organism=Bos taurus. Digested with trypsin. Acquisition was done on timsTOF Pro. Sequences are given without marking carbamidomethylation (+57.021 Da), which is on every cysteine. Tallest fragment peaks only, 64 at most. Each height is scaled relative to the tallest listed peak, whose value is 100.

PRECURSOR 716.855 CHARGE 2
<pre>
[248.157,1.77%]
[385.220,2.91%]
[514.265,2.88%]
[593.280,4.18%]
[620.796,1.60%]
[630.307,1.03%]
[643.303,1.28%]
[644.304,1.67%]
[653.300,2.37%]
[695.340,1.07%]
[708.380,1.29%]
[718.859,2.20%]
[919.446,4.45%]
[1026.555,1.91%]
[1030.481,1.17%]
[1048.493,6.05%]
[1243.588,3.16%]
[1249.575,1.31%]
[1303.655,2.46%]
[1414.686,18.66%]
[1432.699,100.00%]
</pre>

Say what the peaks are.
248.157 y2 +TK, 385.220 y3 +H, 514.265 y4 +E, 643.303 y5 +E, 1303.655 y10, 919.446 b7, 1048.493 b8 +E, 593.280 b9 2+ +H, 1030.481 b8-H2O, 1432.699 parent

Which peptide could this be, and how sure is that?
#1 EYDRLLEEHTK (prob. 0.99)

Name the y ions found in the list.
y2, y3, y4, y5 and y10.

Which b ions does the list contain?
b7, b8 and b9.

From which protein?
B-cell receptor-associated protein (BCAP31, Q5E9F1), residues 221 to 231.